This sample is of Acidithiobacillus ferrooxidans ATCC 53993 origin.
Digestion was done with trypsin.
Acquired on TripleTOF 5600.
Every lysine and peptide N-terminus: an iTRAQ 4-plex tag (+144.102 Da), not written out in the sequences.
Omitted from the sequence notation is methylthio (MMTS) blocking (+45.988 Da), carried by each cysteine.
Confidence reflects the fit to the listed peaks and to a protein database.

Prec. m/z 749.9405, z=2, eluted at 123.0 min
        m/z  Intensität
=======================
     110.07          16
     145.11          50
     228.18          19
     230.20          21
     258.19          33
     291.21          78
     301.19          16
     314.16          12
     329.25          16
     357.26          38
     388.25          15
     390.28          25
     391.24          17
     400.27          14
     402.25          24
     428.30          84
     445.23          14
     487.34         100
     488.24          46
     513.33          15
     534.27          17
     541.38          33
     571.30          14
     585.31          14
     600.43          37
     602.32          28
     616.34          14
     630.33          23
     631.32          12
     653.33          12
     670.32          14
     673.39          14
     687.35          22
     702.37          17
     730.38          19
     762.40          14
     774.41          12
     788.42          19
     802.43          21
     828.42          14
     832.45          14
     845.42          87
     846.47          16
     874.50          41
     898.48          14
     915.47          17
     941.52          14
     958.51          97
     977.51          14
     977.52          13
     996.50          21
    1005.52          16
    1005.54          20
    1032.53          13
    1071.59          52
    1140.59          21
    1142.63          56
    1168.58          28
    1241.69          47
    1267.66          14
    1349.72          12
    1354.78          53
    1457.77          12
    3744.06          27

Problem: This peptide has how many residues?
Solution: The peptide is 14 residues long.

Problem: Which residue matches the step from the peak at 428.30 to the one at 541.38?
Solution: Observed 113.08, residue mass 113.08, matched to leucine or isoleucine (L/I).

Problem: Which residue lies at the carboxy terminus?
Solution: The residue is arginine (R).

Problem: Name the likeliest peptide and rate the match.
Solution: {"LVAILGTGPAMGVR": "confident"}

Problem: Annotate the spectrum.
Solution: a1 (230.20), b1 (258.19), b2 (357.26), b3 (428.30), b4 (541.38), y6 (630.33), y7-NH3 (670.32), y7 (687.35), y8 (788.42), y9 (845.42), y10 (958.51), y11 (1071.59), y12 (1142.63), y13 (1241.69)

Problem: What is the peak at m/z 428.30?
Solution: m/z 428.30 is due to b3, that is, the first 3 residues (LVA), charge 1+.

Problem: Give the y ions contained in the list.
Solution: y6, y7, y8, y9, y10, y11, y12 and y13.

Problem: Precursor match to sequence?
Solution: Error in ppm: -10.6 (calculated m/z 749.9484).